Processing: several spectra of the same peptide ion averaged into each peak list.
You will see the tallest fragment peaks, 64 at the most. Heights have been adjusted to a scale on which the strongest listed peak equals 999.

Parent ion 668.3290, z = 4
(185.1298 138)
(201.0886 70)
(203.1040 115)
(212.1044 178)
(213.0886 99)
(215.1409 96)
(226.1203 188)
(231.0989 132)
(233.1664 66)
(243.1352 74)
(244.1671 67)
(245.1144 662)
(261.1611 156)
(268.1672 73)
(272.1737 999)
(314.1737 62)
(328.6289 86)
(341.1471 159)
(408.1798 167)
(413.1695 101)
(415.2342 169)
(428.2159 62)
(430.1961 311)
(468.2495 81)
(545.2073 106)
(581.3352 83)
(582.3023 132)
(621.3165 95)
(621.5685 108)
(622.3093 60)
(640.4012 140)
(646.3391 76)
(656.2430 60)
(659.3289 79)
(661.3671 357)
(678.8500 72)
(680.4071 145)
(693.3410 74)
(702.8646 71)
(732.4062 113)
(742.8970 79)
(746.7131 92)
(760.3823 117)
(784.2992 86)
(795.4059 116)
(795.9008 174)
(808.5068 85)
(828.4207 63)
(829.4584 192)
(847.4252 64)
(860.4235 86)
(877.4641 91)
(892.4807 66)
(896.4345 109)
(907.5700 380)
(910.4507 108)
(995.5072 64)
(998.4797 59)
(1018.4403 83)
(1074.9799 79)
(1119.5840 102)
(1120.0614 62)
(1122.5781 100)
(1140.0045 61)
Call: MGPDNGSEVWLKLEGNNPAGSVKDR, probability 0.90
PTMs: none
Theoretical neutral mass: 2669.2868 Da
Intensity explained: 15%
Bonds covered: 8 of 24
Source protein: Cysteine synthase B (cysM, P16703)
Organism: Escherichia coli
Identified fragments:
661.3671  y6+
732.4062  y7+
829.4584  y8+
415.2342  y8++
622.3093  y12++
678.8500  y13++
742.8970  y14++
892.4807  y16++
621.3165  y23++++
621.5685  y23++++ M+1

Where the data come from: The sample analysed here came from Escherichia coli. Tandem mass spectra were obtained by HCD.